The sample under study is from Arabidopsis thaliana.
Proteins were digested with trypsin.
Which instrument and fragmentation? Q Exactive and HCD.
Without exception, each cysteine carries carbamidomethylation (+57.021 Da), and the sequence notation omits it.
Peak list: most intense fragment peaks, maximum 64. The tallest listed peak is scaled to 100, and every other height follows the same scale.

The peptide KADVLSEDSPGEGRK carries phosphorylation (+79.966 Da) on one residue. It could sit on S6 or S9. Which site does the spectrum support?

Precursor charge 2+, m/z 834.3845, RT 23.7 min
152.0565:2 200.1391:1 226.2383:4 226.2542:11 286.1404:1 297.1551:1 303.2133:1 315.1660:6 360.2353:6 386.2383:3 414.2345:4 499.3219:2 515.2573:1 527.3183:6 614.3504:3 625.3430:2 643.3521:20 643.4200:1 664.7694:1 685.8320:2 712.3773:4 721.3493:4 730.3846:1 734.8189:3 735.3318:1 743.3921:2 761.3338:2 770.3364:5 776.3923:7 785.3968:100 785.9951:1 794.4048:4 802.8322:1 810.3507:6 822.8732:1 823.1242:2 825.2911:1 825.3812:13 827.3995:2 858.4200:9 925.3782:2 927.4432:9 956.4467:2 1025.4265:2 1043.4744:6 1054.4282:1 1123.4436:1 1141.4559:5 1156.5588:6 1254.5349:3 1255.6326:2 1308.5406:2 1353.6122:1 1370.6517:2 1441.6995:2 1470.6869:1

Judged by b6 at 614.3504, y7 at 810.3507 and b8 at 858.4200, the fit is to S9 and not to S6. site: S9 | peptide: KADVLSEDS(ph)PGEGRK.

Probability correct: 99%
Ions assigned:
ion	m/z
b2	200.1391
ADV internal	286.1404
b3-H2O	297.1551
y2	303.2133
b3	315.1660
y3	360.2353
a4	386.2383
b4	414.2345
a5	499.3219
b5	527.3183
b6	614.3504
y6-H2O	625.3430
y6	643.3521
y13-H3PO4^2	685.8320
y7-H3PO4	712.3773
y14-H3PO4^2	721.3493
y13^2	734.8189
b7	743.3921
b14^2	761.3338
y14^2	770.3364
prec-H3PO4^2	785.3968
y7	810.3507
prec-H2O^2	825.3812
y8-H3PO4	827.3995
b8	858.4200
y8	925.3782
b9-H3PO4	927.4432
y9-H3PO4	956.4467
b9	1025.4265
y10-H3PO4	1043.4744
y9	1054.4282
y10-H2O	1123.4436
y10	1141.4559
y11-H3PO4	1156.5588
y11	1254.5349
y12-H3PO4	1255.6326
b12	1308.5406
y12	1353.6122
y13-H3PO4	1370.6517
y14-H3PO4	1441.6995